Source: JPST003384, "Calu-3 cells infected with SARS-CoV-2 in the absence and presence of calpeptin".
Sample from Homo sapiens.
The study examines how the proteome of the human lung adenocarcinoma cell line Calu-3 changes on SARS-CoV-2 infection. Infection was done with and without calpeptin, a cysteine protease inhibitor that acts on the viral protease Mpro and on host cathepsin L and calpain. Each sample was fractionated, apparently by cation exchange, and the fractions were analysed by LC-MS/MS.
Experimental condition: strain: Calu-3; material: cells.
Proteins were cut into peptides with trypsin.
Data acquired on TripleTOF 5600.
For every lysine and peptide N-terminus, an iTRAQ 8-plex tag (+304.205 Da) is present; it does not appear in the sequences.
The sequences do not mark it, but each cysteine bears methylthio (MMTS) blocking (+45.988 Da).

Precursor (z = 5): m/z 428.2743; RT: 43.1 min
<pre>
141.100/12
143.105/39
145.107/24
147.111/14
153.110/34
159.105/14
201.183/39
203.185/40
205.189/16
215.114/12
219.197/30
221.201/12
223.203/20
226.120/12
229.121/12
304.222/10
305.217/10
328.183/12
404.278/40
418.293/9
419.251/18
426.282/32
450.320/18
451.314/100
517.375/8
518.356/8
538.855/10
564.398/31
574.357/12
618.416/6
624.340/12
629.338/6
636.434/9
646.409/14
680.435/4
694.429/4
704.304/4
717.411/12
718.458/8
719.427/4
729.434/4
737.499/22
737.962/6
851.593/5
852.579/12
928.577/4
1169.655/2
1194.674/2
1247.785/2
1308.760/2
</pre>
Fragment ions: {"y1 +K": 451.314, "y2 +L": 564.398, "b1 +K": 737.499, "b2^2 +N": 426.282, "b5^2 +PQA": 574.357, "b7^2 +VL": 680.435, "b8-NH3^2": 729.434, "int VLD": 328.183}
Rank 1: KNPQAVLDVLK
Match confidence: 0.98
Precursor error: -2.2 ppm | Bonds covered: 6 of 10 | Stretches of unproven order: P3-A5, V6-L7, D8-V9